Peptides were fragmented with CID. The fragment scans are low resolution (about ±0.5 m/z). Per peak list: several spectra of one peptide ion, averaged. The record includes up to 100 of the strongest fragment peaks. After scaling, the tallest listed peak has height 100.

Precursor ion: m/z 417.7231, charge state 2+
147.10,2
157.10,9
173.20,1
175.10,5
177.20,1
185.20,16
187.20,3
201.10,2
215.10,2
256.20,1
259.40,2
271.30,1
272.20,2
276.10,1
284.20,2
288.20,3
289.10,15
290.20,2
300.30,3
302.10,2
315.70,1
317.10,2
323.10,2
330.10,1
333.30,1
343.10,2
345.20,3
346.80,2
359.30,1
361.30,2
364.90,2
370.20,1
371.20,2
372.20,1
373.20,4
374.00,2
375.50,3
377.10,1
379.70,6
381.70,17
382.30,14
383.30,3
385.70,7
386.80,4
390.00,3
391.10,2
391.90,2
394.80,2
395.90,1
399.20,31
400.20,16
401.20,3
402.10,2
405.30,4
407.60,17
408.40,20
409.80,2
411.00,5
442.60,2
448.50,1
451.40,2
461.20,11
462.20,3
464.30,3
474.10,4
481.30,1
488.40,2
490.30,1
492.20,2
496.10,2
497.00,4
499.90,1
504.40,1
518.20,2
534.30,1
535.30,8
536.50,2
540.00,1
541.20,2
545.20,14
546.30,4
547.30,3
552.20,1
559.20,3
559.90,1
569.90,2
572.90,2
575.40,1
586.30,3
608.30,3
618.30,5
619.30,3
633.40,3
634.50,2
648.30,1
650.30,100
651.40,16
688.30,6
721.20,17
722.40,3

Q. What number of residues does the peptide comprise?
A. Number of residues: 8.

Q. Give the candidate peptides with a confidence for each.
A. LADAM(ox)GIK (0.99)

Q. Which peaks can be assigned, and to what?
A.
- 147.10: y1+
- 464.30: y4+
- 535.30: y5+
- 650.30: y6+
- 721.20: y7+
- 185.20: b2+
- 371.20: b4+
- 688.30: b7+
- 157.10: a2+
- 651.40: y6+ 13C